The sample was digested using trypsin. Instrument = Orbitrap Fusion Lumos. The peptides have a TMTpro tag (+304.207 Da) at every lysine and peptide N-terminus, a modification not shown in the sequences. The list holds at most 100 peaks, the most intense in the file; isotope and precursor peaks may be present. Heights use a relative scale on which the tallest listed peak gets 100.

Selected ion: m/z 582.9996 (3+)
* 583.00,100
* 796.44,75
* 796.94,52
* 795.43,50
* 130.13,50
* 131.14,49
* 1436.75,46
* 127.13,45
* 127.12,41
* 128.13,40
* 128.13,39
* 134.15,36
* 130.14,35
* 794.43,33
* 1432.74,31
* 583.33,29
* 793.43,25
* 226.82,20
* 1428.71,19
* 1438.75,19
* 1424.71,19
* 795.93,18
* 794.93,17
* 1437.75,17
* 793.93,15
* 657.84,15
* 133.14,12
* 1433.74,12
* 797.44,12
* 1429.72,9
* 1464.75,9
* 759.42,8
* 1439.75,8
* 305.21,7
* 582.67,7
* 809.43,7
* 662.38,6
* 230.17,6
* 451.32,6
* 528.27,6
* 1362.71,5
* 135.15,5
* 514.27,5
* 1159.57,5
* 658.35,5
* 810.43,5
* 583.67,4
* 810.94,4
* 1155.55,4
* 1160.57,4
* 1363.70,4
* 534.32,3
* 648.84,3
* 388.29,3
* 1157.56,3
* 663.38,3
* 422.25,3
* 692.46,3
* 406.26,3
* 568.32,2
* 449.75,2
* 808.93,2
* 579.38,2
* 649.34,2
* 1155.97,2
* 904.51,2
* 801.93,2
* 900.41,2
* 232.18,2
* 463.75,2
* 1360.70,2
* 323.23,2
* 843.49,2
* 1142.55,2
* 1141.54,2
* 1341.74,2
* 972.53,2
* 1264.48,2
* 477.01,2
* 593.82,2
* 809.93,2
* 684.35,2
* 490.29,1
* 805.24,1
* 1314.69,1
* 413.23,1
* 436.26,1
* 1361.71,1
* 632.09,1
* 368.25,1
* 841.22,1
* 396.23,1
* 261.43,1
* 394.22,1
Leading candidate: TQQIEELQK plus a sodium ion in place of a proton (+21.982 Da), site not determined
Estimated confidence: 40%
Observed mass: 1745.977 Da
Interpreted peaks:
- p+++, 583.00
- tag reporter, 130.13
- tag reporter, 131.14
- tag reporter, 127.13
- tag reporter, 127.12
- tag reporter, 128.13
- tag reporter, 128.13
- tag reporter, 134.15
- tag reporter, 130.14
- p+++ isotope, 583.33
- tag reporter, 133.14
- cleaved tag, 305.21
- b3+, 662.38
- y1+, 451.32
- tag reporter, 135.15
- p+++ 2nd isotope, 583.67
- b2+, 534.32
- b3+ isotope, 663.38
- y4++, 422.25
- y3+, 692.46
- b1+, 406.26
- y2+, 579.38
- b5+, 904.51
- y4+, 843.49
- y8+, 1341.74
- y5+, 972.53